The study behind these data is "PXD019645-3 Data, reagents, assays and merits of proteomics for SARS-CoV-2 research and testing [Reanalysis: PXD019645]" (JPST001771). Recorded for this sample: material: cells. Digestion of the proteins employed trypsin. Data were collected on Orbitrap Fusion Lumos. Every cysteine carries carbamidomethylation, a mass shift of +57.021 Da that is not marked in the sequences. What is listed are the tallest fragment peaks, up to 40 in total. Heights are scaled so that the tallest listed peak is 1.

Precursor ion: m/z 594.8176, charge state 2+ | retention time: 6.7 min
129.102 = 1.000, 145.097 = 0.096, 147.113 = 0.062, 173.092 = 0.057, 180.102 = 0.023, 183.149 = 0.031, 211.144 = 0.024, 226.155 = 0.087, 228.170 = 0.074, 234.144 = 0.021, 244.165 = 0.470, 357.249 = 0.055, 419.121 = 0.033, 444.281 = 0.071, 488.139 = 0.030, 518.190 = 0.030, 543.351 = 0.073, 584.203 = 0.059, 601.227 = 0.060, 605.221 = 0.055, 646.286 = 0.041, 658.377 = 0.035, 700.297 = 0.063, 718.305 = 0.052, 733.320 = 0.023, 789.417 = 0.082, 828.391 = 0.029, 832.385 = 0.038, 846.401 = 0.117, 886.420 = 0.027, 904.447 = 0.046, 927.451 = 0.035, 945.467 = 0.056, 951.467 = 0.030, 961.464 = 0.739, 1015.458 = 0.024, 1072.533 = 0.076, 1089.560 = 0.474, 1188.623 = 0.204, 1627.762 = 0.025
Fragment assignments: {"129.102": "y1-18", "961.464": "y9", "1089.560": "y10", "244.165": "y2", "1188.623": "precursor", "226.155": "y2-18", "789.417": "y7", "1072.533": "y10-17", "228.170": "b2", "543.351": "y5", "444.281": "y4", "147.113": "y1", "945.467": "b9", "357.249": "y3", "904.447": "y8", "646.286": "b6", "832.385": "b8", "658.377": "y6", "927.451": "b9-18", "419.121": "int. GDMD", "211.144": "b2-17"}
Shortlist: {"VKGDMDVSLPK": "almost certain, 99%"}
Mods: none
Calculated mass: 1187.6220 Da
Share of listed intensity explained: 82%
Bond coverage: 10 of 10
Measured neutral mass: 1187.621 Da